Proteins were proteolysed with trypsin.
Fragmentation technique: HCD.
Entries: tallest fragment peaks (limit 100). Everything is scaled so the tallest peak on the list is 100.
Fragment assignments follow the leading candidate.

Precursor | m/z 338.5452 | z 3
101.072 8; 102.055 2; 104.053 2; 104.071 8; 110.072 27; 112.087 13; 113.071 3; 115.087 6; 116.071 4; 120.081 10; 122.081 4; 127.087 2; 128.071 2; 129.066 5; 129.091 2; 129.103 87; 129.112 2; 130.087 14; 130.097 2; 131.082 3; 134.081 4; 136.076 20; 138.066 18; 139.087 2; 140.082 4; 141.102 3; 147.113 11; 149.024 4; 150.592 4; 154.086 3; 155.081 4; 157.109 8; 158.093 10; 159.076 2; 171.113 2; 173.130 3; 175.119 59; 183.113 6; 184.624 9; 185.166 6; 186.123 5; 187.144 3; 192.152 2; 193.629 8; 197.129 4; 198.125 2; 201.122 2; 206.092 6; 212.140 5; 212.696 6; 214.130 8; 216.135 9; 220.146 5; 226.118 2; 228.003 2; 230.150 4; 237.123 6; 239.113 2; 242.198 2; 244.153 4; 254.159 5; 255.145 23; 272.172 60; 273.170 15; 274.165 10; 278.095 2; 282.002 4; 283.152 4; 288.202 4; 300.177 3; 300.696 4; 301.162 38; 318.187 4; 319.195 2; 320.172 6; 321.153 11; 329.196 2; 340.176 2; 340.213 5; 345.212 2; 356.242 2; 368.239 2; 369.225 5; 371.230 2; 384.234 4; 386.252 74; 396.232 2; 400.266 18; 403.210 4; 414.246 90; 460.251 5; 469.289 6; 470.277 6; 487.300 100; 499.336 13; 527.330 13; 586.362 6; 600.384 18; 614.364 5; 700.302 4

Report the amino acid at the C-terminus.
R (arginine).

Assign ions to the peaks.
175.119 → y1+
272.172 → y2+
400.266 → y3+
487.300 → y4+
244.153 → y4++
600.384 → y5+
300.696 → y5++
214.130 → b2+
301.162 → b3+
414.246 → b4+
527.330 → b5+
614.364 → b6+
157.109 → y1-H2O+
158.093 → y1-NH3+
254.159 → y2-H2O+
255.145 → y2-NH3+
469.289 → y4-H2O+
470.277 → y4-NH3+
283.152 → b3-H2O+
396.232 → b4-H2O+
129.112 → a1+
273.170 → a3+
386.252 → a4+
499.336 → a5+
173.130 → int SI-CO
183.113 → int SI-H2O
198.125 → int SK-H2O
201.122 → int SI
216.135 → int SK
371.230 → int GSIL
112.087 → imm(R-NH3)

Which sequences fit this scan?
RGSILSKPR, 0.99

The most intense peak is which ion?
m/z 487.300 is identified as y4+, representing the last 4 residues (SKPR), charge 1+.

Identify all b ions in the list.
b2, b3, b4, b5 and b6.

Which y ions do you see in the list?
y1, y2, y3, y4 and y5.

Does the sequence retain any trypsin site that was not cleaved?
The enzyme failed to cut after R1, giving a count of 1.